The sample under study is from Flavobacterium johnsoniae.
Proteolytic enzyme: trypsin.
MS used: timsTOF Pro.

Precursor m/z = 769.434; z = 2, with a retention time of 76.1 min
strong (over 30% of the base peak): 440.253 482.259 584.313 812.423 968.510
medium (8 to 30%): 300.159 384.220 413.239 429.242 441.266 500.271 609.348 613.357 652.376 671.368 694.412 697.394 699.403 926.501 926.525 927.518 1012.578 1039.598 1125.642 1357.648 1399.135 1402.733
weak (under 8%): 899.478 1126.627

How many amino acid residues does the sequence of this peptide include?
15 residues long.

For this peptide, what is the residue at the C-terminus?
Arginine [R].

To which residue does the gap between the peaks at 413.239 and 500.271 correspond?
Peak-to-peak difference 87.032; matches serine (S), residue mass 87.032.

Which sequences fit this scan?
1. AVELSILDLGSPPAR (very strong)

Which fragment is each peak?
y8 812.42
y6 584.31
y4 440.25
b5-H2O 482.26
y11 1125.64
y7 697.39
b6 613.36
b3 300.16
b4 413.24
b5 500.27

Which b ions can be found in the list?
b3, b4, b5 and b6.

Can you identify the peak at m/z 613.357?
m/z 613.357 is identified as b6, representing the first 6 residues (AVELSI), charge 1+.

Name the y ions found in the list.
y4, y6, y7, y8 and y11.